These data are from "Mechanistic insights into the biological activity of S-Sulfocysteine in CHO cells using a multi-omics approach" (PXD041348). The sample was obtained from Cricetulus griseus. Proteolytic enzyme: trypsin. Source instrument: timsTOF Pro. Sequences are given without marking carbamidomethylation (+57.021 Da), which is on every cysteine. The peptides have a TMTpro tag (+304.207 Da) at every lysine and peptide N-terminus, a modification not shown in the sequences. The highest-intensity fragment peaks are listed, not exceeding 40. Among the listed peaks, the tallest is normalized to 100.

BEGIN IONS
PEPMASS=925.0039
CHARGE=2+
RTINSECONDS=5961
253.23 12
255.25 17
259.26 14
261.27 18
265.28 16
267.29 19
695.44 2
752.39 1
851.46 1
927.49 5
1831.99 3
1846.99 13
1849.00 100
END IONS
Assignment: MNTTVSESPFK (confidence 90%)
PTMs: only the fixed ones; Formula: C69[13C]14H135N15[15N]4O25S; Calculated mass: 1847.9948 Da; Share of listed intensity explained: 47%; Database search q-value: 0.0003; From protein: inorganic diphosphatase (I79_006047, G3H6S8); Measured neutral mass: 1847.993 Da; Cleavage: one end was not made by the enzyme; Residues whose order the peaks leave open: M1-T4, S6-S8, P9-K11
What each peak is: 695.44 -> y3, 752.39 -> b4, 851.46 -> b5, 1849.00 -> precursor